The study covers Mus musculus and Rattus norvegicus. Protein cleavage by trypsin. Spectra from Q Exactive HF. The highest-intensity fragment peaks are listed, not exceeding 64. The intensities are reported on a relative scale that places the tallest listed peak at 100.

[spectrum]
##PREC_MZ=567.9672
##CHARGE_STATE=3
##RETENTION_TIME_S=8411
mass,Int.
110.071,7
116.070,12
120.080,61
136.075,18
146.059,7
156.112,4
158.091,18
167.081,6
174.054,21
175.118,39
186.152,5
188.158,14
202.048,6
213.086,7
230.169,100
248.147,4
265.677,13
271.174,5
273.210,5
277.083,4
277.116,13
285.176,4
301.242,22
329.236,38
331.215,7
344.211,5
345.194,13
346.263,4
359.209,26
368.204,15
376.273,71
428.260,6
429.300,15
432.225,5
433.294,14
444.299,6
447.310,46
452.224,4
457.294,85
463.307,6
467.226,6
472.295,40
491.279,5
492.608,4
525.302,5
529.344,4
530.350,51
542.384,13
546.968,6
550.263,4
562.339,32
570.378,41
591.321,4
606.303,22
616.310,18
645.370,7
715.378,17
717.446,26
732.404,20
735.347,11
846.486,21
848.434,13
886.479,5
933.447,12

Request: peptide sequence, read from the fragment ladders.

Given a precursor m/z of 567.9672 and a charge of 3+, the neutral mass equals 1700.880 Da.

y ions: C-terminus first, starting mass water plus a proton (19.018):
y1 376.273: +357.255 = K(+229.16)
y2 447.310: +71.037 = A
y3 562.339: +115.029 = D
Difference between MH+ and the last y ion: 1139.55 = a gap that this step does not resolve

Here is the b series, read from the N-terminus and starting from a proton (1.007):
b1 329.236: +328.229 = V with the terminal +229.16
b2 457.294: +128.058 = Q
b3 570.378: +113.084 = L/I
b4 717.446: +147.068 = F
b5 846.486: +129.040 = E

The complement of y 562.339 lies 294.07 from b 846.486: maybe M(+15.99) + M(+15.99)

Partial sequence: [TMT6plex]-VQLFE<294.07>DAK[TMT6plex]. Mass does not tell L from I, so L stands for either.

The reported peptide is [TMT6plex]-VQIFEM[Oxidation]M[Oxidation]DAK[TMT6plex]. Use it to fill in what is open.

294.07: M[Oxidation]M[Oxidation], 294.071 by calculation
The whole peptide comes to 1700.888 Da, against 1700.880 measured.

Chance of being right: 99%
Peak assignments: 120.08 -> imm(F), 230.17 -> intact tag, 277.08 -> int(EM[Oxidation]), 277.12 -> int(FE), 301.24 -> a1, 329.24 -> b1, 376.27 -> y1, 429.30 -> a2, 447.31 -> y2, 457.29 -> b2, 542.38 -> a3, 562.34 -> y3, 570.38 -> b3, 645.37 -> y4-CH4SO, 717.45 -> b4, 846.49 -> b5